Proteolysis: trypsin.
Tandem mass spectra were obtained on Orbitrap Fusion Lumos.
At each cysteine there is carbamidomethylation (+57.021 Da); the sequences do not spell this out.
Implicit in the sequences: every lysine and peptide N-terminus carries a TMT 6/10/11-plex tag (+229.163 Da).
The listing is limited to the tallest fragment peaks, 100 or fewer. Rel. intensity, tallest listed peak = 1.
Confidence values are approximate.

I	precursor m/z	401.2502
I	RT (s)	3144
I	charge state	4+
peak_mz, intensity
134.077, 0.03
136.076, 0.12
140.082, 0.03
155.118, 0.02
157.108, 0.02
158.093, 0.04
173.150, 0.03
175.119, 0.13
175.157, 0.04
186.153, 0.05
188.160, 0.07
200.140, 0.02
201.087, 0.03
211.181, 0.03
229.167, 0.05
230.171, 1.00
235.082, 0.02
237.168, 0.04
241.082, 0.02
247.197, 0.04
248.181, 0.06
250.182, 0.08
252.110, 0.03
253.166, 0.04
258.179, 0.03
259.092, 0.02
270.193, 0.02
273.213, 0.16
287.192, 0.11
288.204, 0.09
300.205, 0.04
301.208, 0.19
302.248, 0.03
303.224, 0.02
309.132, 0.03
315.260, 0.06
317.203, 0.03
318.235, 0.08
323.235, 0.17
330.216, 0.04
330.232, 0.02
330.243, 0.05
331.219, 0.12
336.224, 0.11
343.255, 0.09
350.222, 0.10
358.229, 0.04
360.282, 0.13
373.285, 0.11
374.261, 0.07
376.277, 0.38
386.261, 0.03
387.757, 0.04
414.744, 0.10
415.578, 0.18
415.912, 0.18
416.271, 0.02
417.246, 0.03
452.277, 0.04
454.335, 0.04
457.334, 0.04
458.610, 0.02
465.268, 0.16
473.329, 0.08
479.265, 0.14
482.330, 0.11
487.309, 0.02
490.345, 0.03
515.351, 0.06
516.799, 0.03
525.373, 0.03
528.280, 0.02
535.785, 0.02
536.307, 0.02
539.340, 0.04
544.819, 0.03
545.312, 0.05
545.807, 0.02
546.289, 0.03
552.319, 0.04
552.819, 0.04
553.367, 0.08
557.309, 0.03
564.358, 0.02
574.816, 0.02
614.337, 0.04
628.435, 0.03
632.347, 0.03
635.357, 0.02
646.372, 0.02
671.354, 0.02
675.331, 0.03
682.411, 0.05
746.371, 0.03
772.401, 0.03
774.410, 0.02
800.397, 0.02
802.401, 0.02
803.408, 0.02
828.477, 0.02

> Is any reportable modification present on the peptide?
No, none to report.

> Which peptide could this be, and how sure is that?
LRAEEELRK
Match probability: 0.99
Other contenders: -

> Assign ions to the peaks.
{"230.171": "whole tag", "250.182": "b2(2+)", "258.179": "y2-17(2+)", "315.260": "a1", "323.235": "y3(2+)", "343.255": "b1", "350.222": "b4(2+)", "376.277": "y1", "387.757": "y4(2+)", "414.744": "b5(2+)", "452.277": "y5(2+)", "479.265": "b6(2+)", "482.330": "b2-17", "515.351": "y2-17", "516.799": "y6(2+)", "528.280": "internal EELR", "552.319": "y7(2+)", "552.819": "y7(2+)+i", "553.367": "b3-17", "628.435": "y3-17", "682.411": "b4-17", "828.477": "b5"}